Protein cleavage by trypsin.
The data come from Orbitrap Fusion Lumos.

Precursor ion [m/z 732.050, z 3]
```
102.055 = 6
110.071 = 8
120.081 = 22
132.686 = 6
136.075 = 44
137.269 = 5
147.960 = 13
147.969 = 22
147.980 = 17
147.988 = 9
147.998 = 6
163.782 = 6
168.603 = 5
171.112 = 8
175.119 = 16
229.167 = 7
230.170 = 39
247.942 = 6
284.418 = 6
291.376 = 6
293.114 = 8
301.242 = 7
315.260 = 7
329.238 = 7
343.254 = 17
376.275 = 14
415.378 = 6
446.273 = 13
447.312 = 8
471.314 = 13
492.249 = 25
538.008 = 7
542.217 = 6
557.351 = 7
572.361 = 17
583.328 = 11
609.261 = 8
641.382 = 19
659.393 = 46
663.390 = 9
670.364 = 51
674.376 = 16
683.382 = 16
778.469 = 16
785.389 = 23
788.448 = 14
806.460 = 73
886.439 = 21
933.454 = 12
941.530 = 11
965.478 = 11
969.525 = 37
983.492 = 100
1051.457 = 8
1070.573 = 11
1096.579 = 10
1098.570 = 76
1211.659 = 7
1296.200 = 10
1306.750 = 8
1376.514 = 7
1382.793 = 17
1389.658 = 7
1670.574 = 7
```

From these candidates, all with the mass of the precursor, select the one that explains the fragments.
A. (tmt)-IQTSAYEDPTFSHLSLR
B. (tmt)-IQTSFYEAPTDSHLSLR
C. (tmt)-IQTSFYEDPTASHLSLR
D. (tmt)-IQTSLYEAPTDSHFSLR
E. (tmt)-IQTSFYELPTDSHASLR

(tmt)-IQTSFYELPTDSHASLR, choice E. The number of matched b and y ions is 5 for A, 9 for B, 9 for C, 5 for D and 17 for E.

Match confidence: very strong
Ion assignments:
| m/z | ion |
|---|---|
| 102.055 | imm(E) |
| 110.071 | imm(H) |
| 120.081 | imm(F) |
| 136.075 | imm(Y) |
| 175.119 | y1 |
| 230.170 | whole tag |
| 293.114 | internal YE |
| 315.260 | a1 |
| 343.254 | b1 |
| 446.273 | y4 |
| 471.314 | b2 |
| 492.249 | y9++ |
| 572.361 | b3 |
| 583.328 | y5 |
| 609.261 | internal PTDSHA |
| 641.382 | b4-H2O |
| 659.393 | b4 |
| 670.364 | y6 |
| 778.469 | a5 |
| 785.389 | y7 |
| 788.448 | b5-H2O |
| 806.460 | b5 |
| 886.439 | y8 |
| 941.530 | a6 |
| 965.478 | y9-H2O |
| 969.525 | b6 |
| 983.492 | y9 |
| 1070.573 | a7 |
| 1096.579 | y10 |
| 1098.570 | b7 |
| 1211.659 | b8 |